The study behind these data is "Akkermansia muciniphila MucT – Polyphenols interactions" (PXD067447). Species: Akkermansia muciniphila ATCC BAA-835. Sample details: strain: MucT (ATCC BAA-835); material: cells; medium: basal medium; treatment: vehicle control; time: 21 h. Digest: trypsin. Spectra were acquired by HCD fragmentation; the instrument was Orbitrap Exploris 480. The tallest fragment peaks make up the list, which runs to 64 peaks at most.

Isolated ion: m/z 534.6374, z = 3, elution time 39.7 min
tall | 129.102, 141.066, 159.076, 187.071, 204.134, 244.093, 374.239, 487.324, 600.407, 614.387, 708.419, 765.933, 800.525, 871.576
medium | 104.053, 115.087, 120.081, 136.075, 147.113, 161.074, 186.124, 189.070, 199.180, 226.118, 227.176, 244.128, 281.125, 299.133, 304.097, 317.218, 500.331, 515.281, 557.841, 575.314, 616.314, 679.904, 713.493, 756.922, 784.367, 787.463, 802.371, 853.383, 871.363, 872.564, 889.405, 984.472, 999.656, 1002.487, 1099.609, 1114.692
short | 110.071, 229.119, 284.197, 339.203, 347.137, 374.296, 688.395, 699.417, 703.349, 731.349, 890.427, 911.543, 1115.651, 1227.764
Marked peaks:
m/z 147.113: y(1) +K
m/z 204.134: y(2) +G
m/z 317.218: y(3) +L
m/z 374.239: y(4) +G
m/z 487.324: y(5) +L
m/z 600.407: y(6) +L
m/z 713.493: y(7) +I
m/z 800.525: y(8) +S
m/z 999.656: y(10) +KA
m/z 500.331: y(10)(2+)
m/z 1114.692: y(11) +D
m/z 557.841: y(11)(2+)
m/z 1227.764: y(12) +L
m/z 614.387: y(12)(2+)
m/z 679.904: y(13)(2+) +M
m/z 708.419: y(14)(2+) +G
m/z 765.933: y(15)(2+) +D
m/z 187.071: b(2) +AD
m/z 244.093: b(3) +G
m/z 802.371: b(8)
m/z 889.405: b(9) +S
m/z 1002.487: b(10) +I
m/z 129.102: y(1)-H2O
m/z 186.124: y(2)-H2O
m/z 699.417: y(14)-H2O(2+)
m/z 756.922: y(15)-H2O(2+)
m/z 784.367: b(8)-H2O
m/z 984.472: b(10)-H2O
m/z 159.076: a(2)
m/z 161.074: internal-GM-CO
m/z 189.070: internal-GM
m/z 199.180: internal-IL-CO
m/z 227.176: internal-IL
m/z 229.119: internal-LD
m/z 244.128: internal-DK
m/z 284.197: internal-LLG
m/z 304.097: internal-DGM
m/z 104.053: immonium M
Rank 1: ADGMLDKASILLGLGK 0.99
Mods: none | Intensity explained: 77% | Organism: Akkermansia muciniphila